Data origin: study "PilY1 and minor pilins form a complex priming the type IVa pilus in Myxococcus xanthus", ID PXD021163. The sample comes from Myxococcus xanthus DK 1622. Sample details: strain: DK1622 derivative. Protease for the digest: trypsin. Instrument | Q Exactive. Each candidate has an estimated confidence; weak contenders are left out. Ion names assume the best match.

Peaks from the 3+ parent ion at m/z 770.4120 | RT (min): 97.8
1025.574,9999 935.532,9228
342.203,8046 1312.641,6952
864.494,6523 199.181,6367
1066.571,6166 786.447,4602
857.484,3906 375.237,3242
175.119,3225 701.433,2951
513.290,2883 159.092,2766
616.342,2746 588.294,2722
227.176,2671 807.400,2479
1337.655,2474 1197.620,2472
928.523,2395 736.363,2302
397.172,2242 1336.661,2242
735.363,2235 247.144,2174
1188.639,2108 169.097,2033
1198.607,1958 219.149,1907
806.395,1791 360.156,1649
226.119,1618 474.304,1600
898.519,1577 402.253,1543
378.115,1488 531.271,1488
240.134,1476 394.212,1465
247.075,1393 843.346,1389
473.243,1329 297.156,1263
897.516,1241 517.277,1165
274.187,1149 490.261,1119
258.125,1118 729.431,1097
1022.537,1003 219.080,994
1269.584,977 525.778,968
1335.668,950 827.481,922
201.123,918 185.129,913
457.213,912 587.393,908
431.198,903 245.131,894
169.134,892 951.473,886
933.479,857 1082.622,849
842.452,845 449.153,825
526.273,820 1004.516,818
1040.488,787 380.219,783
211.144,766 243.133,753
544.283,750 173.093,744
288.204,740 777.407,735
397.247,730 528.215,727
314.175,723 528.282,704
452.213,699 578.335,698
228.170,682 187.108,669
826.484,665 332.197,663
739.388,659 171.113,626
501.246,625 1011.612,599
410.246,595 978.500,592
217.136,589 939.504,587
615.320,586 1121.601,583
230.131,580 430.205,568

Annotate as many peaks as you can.
1025.574,y10
786.447,y7
857.484,y8
175.119,y1
513.290,y10^2+
616.342,y5
928.523,y9
247.144,b2
1188.639,y11
219.149,a2
240.134,int PAA
394.212,b3
297.156,int PAAG
517.277,y4
274.187,y2
729.431,y6
1022.537,b11
933.479,b10-H2O
1004.516,b11-H2O
578.335,b5
332.197,int FLA
1121.601,b12

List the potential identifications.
{"FVFLAAGTSGAVYPAAGIVDQVR": "secure"}

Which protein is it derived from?
NAD-dependent protein deacylase (cobB, Q1D737), residues 184 to 206.

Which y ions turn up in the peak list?
y1, y2, y4, y5, y6, y7, y8, y9, y10 and y11.

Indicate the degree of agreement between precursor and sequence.
Taking 770.4145 as the calculated m/z, the error equals -3.2 ppm.